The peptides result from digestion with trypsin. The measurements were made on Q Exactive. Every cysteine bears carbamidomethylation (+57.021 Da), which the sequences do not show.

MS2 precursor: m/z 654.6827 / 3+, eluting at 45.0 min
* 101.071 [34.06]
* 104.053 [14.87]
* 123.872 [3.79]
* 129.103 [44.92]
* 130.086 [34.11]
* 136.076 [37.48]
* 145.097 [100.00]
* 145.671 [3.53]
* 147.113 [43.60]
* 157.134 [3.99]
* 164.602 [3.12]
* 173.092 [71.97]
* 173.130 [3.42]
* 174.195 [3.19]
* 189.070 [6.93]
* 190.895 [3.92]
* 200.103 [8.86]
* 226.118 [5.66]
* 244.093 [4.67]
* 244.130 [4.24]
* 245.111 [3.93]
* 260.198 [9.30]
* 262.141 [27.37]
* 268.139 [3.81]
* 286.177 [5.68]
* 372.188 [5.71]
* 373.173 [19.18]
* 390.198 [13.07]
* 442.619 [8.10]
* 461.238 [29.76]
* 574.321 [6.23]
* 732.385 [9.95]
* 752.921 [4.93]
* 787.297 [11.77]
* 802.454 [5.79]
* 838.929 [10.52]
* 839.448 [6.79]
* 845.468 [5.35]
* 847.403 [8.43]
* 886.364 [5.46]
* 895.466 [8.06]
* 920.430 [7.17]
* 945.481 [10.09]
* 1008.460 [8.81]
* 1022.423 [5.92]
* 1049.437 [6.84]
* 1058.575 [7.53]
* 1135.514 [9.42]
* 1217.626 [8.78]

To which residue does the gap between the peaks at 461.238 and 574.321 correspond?
Here the gap is 113.083, a match for leucine or isoleucine (L/I) with its residue mass of 113.084.

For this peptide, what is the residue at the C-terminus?
Lysine, symbol K.

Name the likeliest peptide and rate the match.
TALTQRPFTVDGTIAQDK
How sure: 99%

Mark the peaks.
147.113 y1
262.141 y2
390.198 y3
461.238 y4
574.321 y5
732.385 y7
847.403 y8
838.929 y15(2+)
895.466 y16(2+)
173.092 b2
286.177 b3
129.103 y1-18
130.086 y1-17
244.130 y2-18
245.111 y2-17
372.188 y3-18
373.173 y3-17
145.097 a2
200.103 internal AQ
244.093 internal QD
101.071 Q immonium

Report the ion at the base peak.
The identity of the m/z 145.097 peak is a2: the first 2 residues (TA), charge 1+, minus CO.

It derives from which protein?
Lipoprotein (HMPREF9195_00440, A0AA87TFP0, Treponema medium), residues 97 to 114.

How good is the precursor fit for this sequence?
The expected m/z is 654.6812, making the error +2.3 ppm.